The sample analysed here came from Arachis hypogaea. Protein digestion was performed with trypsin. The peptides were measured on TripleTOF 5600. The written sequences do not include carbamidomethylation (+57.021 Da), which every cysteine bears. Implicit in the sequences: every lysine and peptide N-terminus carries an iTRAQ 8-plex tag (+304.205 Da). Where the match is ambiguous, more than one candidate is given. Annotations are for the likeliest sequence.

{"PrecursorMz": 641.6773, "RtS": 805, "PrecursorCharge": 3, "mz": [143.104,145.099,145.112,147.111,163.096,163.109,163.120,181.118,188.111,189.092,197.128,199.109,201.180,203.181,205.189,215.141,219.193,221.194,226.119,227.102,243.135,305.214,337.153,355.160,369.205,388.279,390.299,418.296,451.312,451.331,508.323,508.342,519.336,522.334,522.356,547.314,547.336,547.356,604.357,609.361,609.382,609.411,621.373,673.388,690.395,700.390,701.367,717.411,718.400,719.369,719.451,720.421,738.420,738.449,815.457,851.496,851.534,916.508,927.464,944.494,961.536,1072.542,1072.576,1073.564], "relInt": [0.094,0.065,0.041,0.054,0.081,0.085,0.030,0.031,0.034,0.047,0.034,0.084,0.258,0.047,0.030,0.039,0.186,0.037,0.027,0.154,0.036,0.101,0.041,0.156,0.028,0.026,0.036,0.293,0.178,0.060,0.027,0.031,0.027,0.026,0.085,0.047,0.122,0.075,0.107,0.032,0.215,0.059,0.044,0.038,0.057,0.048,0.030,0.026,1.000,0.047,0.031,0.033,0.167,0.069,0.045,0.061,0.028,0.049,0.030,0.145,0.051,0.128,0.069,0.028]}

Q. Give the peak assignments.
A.
451.312  y1
522.356  y2
609.382  y3
738.420  y4
851.496  y5
418.296  b1
547.336  b2
604.357  b3
718.400  b4
815.457  b5
944.494  b6
1072.542  b7
720.421  y4-H2O
700.390  b4-H2O
701.367  b4-NH3
927.464  b6-NH3
390.299  a1
519.336  a2
227.102  PE internal
243.135  IE internal
355.160  PEQ internal

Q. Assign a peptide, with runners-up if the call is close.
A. IEGNPEQIESAK (prob. 99%)